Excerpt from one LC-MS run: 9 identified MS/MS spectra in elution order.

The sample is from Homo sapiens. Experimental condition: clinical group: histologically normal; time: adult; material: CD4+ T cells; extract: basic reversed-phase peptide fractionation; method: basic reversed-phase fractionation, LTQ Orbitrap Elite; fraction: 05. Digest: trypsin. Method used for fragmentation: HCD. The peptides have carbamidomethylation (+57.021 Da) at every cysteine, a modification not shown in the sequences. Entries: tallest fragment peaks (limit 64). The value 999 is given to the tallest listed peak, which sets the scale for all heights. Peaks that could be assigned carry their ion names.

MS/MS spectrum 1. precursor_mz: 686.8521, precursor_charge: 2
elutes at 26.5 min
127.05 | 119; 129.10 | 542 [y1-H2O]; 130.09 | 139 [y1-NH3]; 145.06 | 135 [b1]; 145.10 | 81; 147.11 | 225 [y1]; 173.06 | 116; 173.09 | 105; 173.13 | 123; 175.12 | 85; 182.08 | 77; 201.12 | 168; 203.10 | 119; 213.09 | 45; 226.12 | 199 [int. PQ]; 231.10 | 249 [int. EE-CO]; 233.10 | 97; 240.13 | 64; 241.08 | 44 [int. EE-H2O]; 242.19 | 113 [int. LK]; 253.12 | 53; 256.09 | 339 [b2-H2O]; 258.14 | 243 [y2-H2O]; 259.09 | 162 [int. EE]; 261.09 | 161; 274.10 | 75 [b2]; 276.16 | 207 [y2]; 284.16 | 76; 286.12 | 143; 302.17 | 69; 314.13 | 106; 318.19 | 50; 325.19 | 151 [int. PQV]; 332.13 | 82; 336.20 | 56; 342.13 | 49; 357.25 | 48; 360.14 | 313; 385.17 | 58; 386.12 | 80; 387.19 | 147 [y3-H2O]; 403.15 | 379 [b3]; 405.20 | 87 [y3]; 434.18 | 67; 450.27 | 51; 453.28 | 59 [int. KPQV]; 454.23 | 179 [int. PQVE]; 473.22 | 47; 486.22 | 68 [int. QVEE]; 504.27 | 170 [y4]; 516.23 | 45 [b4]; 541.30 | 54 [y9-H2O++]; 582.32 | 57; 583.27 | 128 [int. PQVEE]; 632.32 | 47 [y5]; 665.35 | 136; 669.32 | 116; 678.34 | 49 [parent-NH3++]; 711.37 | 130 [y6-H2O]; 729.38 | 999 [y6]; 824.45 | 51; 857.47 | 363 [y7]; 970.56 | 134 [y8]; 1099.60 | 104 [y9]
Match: (carb)-TEELKPQVEEK
Est. probability: 0.99
Formula: C58H97N15O23; Theoretical neutral mass: 1371.6882 Da; Bonds covered: 10 of 10; Residues the ladder does not order: none

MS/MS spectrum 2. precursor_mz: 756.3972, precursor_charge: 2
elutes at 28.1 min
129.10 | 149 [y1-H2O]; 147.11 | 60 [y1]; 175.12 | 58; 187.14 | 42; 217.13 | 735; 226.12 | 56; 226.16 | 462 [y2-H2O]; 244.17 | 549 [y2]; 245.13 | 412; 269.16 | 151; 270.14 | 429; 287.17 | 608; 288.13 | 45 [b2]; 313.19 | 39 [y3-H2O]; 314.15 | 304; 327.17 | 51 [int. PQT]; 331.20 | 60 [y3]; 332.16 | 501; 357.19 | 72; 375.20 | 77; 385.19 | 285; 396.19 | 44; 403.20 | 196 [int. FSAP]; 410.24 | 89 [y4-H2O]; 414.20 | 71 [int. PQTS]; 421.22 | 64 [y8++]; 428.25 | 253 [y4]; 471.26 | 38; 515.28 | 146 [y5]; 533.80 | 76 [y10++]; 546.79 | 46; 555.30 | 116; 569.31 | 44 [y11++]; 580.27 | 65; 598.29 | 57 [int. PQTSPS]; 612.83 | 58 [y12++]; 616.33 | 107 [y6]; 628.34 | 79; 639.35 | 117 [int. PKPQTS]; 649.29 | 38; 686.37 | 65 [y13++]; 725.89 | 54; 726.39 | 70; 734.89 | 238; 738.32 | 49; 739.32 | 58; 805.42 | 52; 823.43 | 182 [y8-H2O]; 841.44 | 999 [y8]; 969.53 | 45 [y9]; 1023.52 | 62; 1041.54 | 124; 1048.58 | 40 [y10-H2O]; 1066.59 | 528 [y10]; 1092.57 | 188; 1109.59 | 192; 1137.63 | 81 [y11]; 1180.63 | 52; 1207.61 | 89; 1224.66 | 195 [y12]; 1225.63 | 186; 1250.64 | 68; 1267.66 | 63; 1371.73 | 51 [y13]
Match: (carb)-PFSAPKPQTSPSPK
Est. probability: 0.90
Not ruled out: PFSAPK(carb)PQTSPSPK, 0.05
Formula: C68H106N18O21; Theoretical neutral mass: 1510.7780 Da; Bonds covered: 12 of 13; Residues the ladder does not order: P7-Q8

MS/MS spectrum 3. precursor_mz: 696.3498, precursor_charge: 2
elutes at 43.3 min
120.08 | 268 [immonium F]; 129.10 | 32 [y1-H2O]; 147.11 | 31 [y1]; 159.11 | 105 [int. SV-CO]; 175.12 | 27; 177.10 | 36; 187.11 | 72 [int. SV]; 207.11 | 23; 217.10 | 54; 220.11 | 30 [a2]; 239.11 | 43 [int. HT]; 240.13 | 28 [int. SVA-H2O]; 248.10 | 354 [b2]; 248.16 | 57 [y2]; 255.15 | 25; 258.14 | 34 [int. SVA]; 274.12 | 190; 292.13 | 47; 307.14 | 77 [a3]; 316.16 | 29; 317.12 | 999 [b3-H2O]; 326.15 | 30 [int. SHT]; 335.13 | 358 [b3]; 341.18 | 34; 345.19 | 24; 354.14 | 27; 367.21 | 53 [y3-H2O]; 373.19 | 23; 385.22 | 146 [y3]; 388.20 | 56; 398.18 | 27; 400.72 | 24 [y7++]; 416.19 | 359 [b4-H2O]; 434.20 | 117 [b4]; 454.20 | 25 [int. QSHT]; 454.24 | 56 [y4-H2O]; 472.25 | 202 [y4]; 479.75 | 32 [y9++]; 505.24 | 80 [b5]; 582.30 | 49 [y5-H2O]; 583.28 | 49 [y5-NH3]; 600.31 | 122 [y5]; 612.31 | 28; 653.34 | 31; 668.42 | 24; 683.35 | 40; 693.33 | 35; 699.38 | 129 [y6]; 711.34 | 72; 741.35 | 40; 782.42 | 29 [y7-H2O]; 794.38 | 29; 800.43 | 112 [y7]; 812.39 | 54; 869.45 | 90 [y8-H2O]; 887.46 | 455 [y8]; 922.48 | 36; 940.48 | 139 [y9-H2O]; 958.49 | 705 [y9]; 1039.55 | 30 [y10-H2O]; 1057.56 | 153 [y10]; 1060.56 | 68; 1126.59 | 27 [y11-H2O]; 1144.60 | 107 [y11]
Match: (carb)-GFSVASTVQSHTK
Est. probability: 0.99
Formula: C59H94N18O21; Theoretical neutral mass: 1390.6841 Da; Bonds covered: 11 of 12; Residues the ladder does not order: G1-F2

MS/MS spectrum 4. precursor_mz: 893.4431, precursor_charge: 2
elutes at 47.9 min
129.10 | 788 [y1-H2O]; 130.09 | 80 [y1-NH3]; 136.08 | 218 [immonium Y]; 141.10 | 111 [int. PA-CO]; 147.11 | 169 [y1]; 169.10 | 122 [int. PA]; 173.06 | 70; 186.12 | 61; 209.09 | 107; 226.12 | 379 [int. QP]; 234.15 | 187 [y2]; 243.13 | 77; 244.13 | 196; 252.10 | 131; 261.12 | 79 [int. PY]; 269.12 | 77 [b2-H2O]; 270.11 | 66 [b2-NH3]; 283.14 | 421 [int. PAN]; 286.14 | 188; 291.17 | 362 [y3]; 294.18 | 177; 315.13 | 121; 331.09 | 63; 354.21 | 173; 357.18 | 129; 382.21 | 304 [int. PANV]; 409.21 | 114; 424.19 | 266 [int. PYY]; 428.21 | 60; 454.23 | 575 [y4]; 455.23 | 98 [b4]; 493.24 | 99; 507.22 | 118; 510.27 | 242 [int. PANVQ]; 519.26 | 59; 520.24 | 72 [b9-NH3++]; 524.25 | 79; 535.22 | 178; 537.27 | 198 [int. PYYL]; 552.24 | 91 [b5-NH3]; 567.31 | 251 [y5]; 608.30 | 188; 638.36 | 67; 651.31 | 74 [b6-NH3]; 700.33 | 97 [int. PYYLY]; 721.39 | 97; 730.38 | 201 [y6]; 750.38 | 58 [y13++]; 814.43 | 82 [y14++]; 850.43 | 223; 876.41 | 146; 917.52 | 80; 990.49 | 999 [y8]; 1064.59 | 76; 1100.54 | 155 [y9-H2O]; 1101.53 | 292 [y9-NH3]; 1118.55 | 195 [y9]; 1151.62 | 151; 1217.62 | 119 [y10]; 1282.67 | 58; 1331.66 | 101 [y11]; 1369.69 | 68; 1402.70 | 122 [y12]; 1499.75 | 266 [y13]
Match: (carb)-DKPANVQPYYLYGSK
Est. probability: 0.99
Formula: C82H120N20O25; Theoretical neutral mass: 1784.8733 Da; Bonds covered: 13 of 14; Residues the ladder does not order: P8-Y9

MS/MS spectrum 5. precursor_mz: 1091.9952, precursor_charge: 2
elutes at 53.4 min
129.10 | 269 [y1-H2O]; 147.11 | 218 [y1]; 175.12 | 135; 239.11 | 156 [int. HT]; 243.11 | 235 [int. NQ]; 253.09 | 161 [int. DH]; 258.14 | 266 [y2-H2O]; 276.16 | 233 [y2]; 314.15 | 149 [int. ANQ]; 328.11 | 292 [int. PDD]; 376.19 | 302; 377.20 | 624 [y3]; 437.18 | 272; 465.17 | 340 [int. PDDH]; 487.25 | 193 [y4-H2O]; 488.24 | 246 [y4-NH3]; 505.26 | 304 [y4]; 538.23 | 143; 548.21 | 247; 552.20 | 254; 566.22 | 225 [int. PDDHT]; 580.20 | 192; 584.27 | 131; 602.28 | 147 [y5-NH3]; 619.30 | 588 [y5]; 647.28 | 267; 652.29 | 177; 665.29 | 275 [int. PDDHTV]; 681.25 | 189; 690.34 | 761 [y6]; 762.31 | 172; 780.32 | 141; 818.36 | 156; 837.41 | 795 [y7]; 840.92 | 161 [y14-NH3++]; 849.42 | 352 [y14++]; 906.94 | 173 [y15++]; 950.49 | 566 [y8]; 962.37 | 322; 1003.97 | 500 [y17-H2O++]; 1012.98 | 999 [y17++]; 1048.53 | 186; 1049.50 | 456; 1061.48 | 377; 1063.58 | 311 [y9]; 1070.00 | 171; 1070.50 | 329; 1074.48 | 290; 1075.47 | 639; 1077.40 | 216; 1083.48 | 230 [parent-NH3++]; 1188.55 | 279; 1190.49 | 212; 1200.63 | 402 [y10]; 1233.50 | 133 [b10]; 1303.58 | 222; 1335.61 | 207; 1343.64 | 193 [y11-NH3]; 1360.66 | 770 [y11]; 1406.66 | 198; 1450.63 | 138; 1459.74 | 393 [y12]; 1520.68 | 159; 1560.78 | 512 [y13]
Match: (carb)-DPDDHTVCHLLFANQTEK
Est. probability: 0.99
Formula: C92H139N27O33S; Theoretical neutral mass: 2181.9749 Da; Bonds covered: 16 of 17; Residues the ladder does not order: P2-D3

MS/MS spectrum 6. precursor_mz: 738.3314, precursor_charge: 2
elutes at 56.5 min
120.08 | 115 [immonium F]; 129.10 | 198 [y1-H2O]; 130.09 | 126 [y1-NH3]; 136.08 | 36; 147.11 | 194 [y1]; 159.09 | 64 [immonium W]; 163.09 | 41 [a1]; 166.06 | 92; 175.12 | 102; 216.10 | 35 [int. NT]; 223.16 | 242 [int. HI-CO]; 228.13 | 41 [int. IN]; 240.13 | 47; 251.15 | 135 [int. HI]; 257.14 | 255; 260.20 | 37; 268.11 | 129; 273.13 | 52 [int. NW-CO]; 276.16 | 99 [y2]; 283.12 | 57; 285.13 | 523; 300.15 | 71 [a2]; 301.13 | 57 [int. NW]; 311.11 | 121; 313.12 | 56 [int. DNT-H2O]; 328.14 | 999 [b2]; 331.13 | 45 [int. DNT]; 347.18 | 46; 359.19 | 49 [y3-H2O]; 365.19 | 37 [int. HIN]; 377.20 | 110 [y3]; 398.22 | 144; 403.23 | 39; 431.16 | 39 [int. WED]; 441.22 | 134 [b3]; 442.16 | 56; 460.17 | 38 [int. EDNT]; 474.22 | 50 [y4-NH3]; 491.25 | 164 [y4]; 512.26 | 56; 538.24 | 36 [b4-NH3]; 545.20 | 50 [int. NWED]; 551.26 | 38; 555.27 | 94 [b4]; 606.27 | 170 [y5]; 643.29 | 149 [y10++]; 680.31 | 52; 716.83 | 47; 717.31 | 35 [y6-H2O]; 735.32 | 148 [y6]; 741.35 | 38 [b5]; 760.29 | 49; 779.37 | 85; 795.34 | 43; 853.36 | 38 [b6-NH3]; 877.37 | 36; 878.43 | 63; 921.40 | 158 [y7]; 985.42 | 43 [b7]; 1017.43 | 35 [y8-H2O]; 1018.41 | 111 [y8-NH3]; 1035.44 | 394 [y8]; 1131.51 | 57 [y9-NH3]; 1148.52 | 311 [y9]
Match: (carb)-FHINWEDNTEK
Est. probability: 0.99
Formula: C65H90N18O22; Theoretical neutral mass: 1474.6477 Da; Bonds covered: 10 of 10; Residues the ladder does not order: none

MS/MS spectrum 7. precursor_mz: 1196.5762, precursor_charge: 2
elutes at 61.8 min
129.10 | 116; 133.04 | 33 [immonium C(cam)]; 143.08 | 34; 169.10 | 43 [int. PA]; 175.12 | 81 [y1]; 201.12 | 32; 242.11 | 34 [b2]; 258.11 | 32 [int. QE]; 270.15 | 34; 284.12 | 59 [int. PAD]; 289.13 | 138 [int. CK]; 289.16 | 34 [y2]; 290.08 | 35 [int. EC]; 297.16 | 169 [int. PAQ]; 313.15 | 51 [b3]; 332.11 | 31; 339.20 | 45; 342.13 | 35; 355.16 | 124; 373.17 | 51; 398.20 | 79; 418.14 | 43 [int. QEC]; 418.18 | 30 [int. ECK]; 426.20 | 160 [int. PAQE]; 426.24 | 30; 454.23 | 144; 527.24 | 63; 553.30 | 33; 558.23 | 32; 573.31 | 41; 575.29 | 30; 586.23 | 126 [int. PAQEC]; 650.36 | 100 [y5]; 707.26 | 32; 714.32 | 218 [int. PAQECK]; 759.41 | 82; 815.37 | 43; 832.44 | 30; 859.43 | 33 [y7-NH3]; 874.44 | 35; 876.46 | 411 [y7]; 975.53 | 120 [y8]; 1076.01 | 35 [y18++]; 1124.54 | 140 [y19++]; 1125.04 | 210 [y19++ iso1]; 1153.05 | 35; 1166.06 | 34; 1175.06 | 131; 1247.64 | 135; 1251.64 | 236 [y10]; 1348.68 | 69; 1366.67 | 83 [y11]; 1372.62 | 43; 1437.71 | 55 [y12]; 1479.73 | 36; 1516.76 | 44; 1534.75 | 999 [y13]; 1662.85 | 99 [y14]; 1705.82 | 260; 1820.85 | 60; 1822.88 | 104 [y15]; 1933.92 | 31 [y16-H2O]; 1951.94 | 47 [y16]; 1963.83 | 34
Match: (carb)-TPAQECKPADFEVPETFLNR
Est. probability: 0.90
Formula: C104H158N28O35S; Theoretical neutral mass: 2391.1165 Da; Bonds covered: 15 of 19; Residues the ladder does not order: F11-E12, P14-E15, T16-L18

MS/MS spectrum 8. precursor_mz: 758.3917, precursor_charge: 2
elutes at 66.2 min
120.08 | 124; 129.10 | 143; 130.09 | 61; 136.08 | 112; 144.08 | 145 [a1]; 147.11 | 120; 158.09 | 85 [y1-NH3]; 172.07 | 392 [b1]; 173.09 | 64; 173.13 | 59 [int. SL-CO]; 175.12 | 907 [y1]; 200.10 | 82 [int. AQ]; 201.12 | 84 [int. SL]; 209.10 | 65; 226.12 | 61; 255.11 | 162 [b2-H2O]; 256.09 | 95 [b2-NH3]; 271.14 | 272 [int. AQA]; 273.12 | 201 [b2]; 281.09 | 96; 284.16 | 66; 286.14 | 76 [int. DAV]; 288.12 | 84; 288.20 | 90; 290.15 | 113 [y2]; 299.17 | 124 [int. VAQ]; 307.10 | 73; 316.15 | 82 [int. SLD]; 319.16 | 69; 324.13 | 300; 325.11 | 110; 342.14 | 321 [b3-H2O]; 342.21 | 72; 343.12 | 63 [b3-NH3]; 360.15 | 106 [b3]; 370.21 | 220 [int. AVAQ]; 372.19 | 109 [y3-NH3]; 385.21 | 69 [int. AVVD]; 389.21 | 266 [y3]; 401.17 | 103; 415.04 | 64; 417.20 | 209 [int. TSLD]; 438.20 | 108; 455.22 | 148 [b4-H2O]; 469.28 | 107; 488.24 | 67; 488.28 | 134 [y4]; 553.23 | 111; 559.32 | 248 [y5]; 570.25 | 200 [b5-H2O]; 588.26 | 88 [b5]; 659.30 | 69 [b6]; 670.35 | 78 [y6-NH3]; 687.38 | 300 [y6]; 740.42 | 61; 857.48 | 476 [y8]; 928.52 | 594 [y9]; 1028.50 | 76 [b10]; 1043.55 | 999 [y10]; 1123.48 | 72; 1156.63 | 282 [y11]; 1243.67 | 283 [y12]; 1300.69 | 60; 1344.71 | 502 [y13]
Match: (carb)-QTSLDAVAQAVVDR
Est. probability: 0.99
Formula: C62H106N20O24; Theoretical neutral mass: 1514.7689 Da; Bonds covered: 12 of 13; Residues the ladder does not order: V7-A8

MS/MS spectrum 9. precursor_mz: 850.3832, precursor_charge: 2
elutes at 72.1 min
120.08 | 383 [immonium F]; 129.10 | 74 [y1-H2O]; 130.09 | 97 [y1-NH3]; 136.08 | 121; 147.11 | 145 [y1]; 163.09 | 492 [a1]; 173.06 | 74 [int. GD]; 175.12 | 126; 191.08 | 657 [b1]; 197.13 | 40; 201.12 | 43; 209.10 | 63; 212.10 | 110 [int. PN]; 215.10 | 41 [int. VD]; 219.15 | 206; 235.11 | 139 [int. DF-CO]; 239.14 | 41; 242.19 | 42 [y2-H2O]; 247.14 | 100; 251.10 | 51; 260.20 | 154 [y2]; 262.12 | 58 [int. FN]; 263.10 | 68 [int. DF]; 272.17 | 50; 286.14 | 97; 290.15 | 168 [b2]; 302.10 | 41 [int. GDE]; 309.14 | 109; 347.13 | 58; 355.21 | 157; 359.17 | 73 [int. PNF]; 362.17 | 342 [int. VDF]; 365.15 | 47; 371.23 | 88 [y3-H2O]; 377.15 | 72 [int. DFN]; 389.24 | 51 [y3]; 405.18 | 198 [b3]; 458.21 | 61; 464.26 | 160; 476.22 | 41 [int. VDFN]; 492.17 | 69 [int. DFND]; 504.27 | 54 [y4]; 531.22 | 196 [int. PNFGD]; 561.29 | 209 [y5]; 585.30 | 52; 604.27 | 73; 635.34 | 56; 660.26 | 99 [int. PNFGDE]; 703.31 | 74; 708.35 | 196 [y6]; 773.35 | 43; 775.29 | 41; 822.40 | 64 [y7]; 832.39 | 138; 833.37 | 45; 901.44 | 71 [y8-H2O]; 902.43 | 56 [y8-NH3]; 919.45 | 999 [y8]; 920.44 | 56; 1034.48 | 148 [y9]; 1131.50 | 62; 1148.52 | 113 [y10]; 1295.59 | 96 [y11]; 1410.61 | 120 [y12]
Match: (carb)-FVDFNDPNFGDELK
Est. probability: 0.99
Formula: C77H106N18O26; Theoretical neutral mass: 1698.7526 Da; Bonds covered: 13 of 13; Residues the ladder does not order: none